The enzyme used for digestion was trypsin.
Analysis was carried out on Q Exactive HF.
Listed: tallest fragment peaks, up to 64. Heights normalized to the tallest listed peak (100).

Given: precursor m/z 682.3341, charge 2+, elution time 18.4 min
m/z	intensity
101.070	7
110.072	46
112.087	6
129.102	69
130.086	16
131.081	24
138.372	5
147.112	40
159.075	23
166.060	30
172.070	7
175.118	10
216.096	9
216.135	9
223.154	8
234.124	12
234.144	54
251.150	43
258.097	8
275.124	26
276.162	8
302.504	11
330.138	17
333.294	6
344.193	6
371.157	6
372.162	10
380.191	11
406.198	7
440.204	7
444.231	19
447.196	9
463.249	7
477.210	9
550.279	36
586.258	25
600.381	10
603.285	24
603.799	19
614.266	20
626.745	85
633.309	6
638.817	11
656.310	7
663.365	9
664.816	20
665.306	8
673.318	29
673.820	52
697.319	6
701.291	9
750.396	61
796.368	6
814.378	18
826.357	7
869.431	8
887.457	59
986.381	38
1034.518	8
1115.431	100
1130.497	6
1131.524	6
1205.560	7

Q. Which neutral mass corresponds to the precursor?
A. Applying (m/z − 1.00728) × 2 yields 1362.654 Da.

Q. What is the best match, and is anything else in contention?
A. SAGNFHSISTQSK
Estimated probability: 99%
Competing matches: none in contention

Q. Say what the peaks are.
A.
mz,ion
101.070,immonium Q
110.072,immonium H
129.102,y1-H2O
130.086,y1-NH3
131.081,a2
147.112,y1
159.075,b2
172.070,int. GN
216.096,b3
216.135,y2-H2O
234.144,y2
330.138,b4
344.193,y3-H2O
372.162,int. FHS
444.231,y8(2+)
463.249,y4
477.210,b5
550.279,y5
614.266,b6
638.817,y12(2+)
663.365,y6
673.318,precursor-H2O(2+)
673.820,precursor-NH3(2+)
701.291,b7
750.396,y7
796.368,b8-H2O
814.378,b8
869.431,y8-H2O
887.457,y8
1034.518,y9
1131.524,y10-NH3
Another precursor seems to contribute: IHEC(+57.02)EEYETR, charge 2, m/z 683.29; its peaks: y1 175.118, b2 251.150, b3 380.191, y6 826.357, y7 986.381, y8 1115.431